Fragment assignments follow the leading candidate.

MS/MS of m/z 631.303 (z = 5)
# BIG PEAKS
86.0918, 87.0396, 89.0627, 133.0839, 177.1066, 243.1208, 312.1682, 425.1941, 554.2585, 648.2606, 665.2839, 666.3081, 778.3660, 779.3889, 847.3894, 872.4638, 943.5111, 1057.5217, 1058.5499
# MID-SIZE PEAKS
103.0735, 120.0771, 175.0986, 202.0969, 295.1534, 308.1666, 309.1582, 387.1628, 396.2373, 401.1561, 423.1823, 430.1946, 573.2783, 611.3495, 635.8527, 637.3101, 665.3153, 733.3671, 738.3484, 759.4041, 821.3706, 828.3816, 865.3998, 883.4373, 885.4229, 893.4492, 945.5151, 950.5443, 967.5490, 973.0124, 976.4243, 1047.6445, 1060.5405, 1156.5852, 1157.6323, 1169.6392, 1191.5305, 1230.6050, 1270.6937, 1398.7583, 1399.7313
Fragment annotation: 312.1682: y2 +HR, 611.3495: y5 +SLV, 872.4638: y7 +NF, 943.5111: y8 +A, 1057.5217: y9 +N, 1156.5852: y10 +V, 1398.7583: y12 +EI, 308.1666: b2 +H[+57.0215]I, 423.1823: b3 +D, 665.3153: b5 +NQ, 778.3660: b6 +I, 865.3998: b7 +S, 821.3706: b14++, 295.1534: y2-NH3, 648.2606: b5-NH3, 847.3894: b7-H2O, 976.4243: b8-NH3, 1191.5305: b10-H2O, 86.0918: immonium L/I, 120.0771: immonium F
What it could be:
  H[+57.0215]IDNQISQESVDSMIEIVNANFSLVHR - speculative, 35%
  [+57.0215]-HIDNQISQESVDSMIEIVNANFSLVHR - speculative, 35%

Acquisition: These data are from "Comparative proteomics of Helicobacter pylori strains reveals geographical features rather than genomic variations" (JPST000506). Sample conditions: organism: Helicobacter pylori. The proteins underwent trypsin digestion.